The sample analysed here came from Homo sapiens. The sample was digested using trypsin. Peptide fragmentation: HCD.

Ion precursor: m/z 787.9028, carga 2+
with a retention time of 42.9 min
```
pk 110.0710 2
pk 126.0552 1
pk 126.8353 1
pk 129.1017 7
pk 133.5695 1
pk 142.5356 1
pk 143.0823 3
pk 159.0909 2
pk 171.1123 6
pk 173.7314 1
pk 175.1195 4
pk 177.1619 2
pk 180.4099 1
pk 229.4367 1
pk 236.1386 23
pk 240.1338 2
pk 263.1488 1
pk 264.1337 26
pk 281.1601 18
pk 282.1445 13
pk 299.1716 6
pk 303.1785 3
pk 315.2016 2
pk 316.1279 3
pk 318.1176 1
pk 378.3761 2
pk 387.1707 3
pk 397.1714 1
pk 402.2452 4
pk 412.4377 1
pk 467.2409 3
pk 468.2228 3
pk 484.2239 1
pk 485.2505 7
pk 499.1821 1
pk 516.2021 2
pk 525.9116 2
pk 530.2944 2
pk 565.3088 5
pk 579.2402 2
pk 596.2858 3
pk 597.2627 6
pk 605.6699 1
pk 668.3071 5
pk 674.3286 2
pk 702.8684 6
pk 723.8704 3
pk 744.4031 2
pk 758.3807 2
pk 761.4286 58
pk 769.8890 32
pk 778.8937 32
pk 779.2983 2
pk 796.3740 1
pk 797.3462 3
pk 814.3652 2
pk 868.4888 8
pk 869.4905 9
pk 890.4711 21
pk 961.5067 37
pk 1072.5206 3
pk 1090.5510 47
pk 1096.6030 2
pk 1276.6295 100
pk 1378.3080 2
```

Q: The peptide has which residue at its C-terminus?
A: Residue: arginine (R).

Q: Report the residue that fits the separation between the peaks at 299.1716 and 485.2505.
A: The gap equals 186.0789 and corresponds to tryptophan (W), which has a residue mass of 186.0793.

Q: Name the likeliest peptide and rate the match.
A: (+42.01)-QKWEAEPVYVQR
Chance of being right: 0.95

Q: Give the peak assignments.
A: y10 at 1276.63 | y6 at 761.43 | y9 at 1090.55 | y8 at 961.51 | p-H2O++ at 778.89 | y7 at 890.47 | b2-H2O at 281.16 | b2-NH3 at 282.14 | b3 at 485.25 | y11++ at 702.87 | b2 at 299.17 | b4-NH3 at 597.26 | y4 at 565.31 | b5-NH3 at 668.31 | y3 at 402.25 | y1 at 175.12 | b3-H2O at 467.24 | int WE at 316.13 | a1 at 143.08 | b3-NH3 at 468.22 | b6-NH3 at 797.35 | y2 at 303.18 | b4-H2O at 596.29 | b6 at 814.37 | imm. W at 159.09 | y6-NH3 at 744.40